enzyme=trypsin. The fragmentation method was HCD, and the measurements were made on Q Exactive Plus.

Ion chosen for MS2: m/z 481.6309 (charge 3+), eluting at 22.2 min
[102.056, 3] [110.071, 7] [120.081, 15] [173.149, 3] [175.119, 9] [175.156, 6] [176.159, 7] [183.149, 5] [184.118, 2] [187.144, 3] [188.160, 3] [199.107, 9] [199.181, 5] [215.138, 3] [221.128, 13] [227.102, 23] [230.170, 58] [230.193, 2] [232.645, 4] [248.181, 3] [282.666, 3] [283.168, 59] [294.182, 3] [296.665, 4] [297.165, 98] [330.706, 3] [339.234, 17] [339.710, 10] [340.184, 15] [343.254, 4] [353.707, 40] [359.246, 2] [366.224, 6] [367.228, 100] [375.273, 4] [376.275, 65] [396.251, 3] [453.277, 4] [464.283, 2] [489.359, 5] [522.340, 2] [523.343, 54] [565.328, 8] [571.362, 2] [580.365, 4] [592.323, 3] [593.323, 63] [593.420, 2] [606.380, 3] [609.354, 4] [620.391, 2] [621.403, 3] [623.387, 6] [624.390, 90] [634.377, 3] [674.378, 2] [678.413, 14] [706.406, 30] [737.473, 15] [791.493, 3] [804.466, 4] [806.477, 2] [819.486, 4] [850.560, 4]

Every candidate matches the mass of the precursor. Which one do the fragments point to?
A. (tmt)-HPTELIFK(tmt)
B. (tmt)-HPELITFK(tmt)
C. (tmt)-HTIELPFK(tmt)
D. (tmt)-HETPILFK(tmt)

Candidate B: (tmt)-HPELITFK(tmt).

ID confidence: very high, 99%
Interpreted peaks: 102.056 imm(E), 110.071 imm(H), 120.081 imm(F), 184.118 b1^2+, 187.144 int. IT-CO, 199.107 int. PE-CO, 215.138 int. IT, 227.102 int. PE, 230.170 tag ion, 232.645 b2^2+, 297.165 b3^2+, 339.234 a1, 340.184 int. PEL, 353.707 b4^2+, 359.246 y1-NH3, 367.228 b1, 376.275 y1, 464.283 b2, 523.343 y2, 565.328 a3, 593.323 b3, 606.380 y3-H2O, 624.390 y3, 678.413 a4, 706.406 b4, 737.473 y4, 791.493 a5, 819.486 b5, 850.560 y5